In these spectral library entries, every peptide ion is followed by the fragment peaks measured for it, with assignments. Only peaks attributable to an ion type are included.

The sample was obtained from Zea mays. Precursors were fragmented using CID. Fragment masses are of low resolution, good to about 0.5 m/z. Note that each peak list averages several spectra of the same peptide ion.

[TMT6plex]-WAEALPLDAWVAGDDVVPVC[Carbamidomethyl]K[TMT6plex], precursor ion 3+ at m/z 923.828
mz:376.19 intensity:788 ion:y1
mz:536.45 intensity:476 ion:y2
mz:732.57 intensity:4819 ion:y4 or b11-H2O 2+
mz:741.64 intensity:615 ion:b11 2+
mz:800.43 intensity:1079 ion:b5
mz:831.53 intensity:1120 ion:y5
mz:832.68 intensity:406 ion:y5 M+1
mz:969.86 intensity:2318 ion:b16 2+
mz:1010.62 intensity:382 ion:b7
mz:1019.33 intensity:10000 ion:b17 2+
mz:1196.46 intensity:679 ion:b9
mz:1197.45 intensity:1718 ion:b20 2+
mz:1481.73 intensity:763 ion:b11
mz:1938.80 intensity:553 ion:b16
Posterior probability: 99%